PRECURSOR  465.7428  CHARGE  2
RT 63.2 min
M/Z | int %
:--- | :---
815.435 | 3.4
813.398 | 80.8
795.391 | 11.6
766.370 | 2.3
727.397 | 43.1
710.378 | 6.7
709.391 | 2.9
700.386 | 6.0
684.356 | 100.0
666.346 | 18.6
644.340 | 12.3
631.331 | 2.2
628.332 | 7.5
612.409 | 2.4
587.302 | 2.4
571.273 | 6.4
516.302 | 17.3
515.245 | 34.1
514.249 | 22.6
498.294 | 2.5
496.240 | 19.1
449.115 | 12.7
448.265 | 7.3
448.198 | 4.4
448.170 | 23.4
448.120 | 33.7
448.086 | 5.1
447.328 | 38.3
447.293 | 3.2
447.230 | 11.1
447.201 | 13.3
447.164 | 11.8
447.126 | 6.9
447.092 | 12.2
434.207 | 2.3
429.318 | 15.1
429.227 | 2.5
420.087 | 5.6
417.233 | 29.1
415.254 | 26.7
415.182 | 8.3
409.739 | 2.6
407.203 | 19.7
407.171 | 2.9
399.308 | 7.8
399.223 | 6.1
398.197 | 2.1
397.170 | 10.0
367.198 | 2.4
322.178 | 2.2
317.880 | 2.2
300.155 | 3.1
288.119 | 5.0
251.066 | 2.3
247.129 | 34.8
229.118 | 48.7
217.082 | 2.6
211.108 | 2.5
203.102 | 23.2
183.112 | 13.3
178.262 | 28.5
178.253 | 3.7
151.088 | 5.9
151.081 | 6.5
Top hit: EVADVGIEV
Reliability: 99%
Formula: C40H67N9O16
Theoretical neutral mass: 929.4706 Da
Matched intensity: 46%
Bond coverage: 7 of 8
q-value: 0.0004
Protein: Zinc finger protein 800 (ZNF800, Q2TB10)
Residues: 601-609
Protein's organism: Homo sapiens
Measured neutral mass: 929.471 Da
Order taken from the database: E1-V2
Peak identities:
  211.11 b2-H2O
  229.12 b2
  247.13 y2
  300.16 b3
  397.17 b4-H2O
  399.22 y4-H2O
  415.18 b4
  417.23 y4
  496.24 b5-H2O
  498.29 y5-H2O
  514.25 b5
  516.30 y5
  571.27 b6
  631.33 y6
  666.35 b7-H2O
  684.36 b7
  795.39 b8-H2O
  813.40 b8

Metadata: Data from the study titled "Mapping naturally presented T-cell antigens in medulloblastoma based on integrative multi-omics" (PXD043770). Sample source (organism): Homo sapiens. Immunopeptidomics atlas of medulloblastoma: HLA class I and class II peptides were immunoprecipitated from tumors of patients and sequenced by LC-MS/MS to find tumor-associated antigens, compared against a benign immunopeptidome database and integrated with transcriptomic and epigenetic data. Each tumor gives HLA class I and, for some, class II eluates, often with repeated injections. Data were acquired on peptides that had not been treated with a protease. Fragmentation by CID; spectra measured on Orbitrap Fusion Lumos.